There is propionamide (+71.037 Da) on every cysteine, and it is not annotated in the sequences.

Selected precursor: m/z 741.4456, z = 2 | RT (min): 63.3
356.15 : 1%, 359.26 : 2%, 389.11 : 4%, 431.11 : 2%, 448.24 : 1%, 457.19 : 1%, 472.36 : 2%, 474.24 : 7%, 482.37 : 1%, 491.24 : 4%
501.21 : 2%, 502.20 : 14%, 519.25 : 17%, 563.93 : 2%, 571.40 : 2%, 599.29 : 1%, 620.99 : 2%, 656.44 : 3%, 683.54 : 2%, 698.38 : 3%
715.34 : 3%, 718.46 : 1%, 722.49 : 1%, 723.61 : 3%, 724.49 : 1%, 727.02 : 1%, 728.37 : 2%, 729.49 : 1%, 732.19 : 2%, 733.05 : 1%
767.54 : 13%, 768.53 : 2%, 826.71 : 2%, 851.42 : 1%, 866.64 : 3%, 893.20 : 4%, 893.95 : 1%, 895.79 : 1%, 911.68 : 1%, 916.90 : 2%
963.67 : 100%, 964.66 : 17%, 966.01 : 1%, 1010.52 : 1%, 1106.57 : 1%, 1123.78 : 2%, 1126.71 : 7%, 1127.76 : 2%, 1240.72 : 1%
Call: GLANYPVPVVILAR
Posterior probability: 0.99
Elemental formula: C70H116N18O17 | Theoretical neutral mass: 1480.8766 Da | Error: +0.0 ppm | Cleavages seen: 6 of 13 | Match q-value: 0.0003 | Residues whose order the peaks leave open: G1-L2, A3-N4, P8-V10, I11-R14
Ion assignments:
356.15 : 1% [n/a], 359.26 : 2% [n/a], 389.11 : 4% [n/a], 431.11 : 2% [n/a], 448.24 : 1% [n/a], 457.19 : 1% [n/a], 472.36 : 2% [y4], 474.24 : 7% [n/a], 482.37 : 1% [n/a], 491.24 : 4% [a5]
501.21 : 2% [n/a], 502.20 : 14% [b5-NH3], 519.25 : 17% [b5], 563.93 : 2% [y10++], 571.40 : 2% [n/a], 599.29 : 1% [n/a], 620.99 : 2% [n/a], 656.44 : 3% [y12++], 683.54 : 2% [n/a], 698.38 : 3% [b7-NH3]
715.34 : 3% [b7], 718.46 : 1% [n/a], 722.49 : 1% [n/a], 723.61 : 3% [n/a], 724.49 : 1% [n/a], 727.02 : 1% [n/a], 728.37 : 2% [n/a], 729.49 : 1% [n/a], 732.19 : 2% [n/a], 733.05 : 1% [n/a]
767.54 : 13% [y7], 768.53 : 2% [y7 isotope], 826.71 : 2% [n/a], 851.42 : 1% [n/a], 866.64 : 3% [y8], 893.20 : 4% [n/a], 893.95 : 1% [n/a], 895.79 : 1% [n/a], 911.68 : 1% [n/a], 916.90 : 2% [n/a]
963.67 : 100% [y9], 964.66 : 17% [y9 isotope], 966.01 : 1% [n/a], 1010.52 : 1% [n/a], 1106.57 : 1% [n/a], 1123.78 : 2% [n/a], 1126.71 : 7% [y10], 1127.76 : 2% [y10 isotope], 1240.72 : 1% [n/a]

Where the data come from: For digestion, trypsin was used. Instrument: LTQ Orbitrap Velos (fragmentation by CID). Low-resolution MS/MS; allow 0.5 m/z on fragment masses.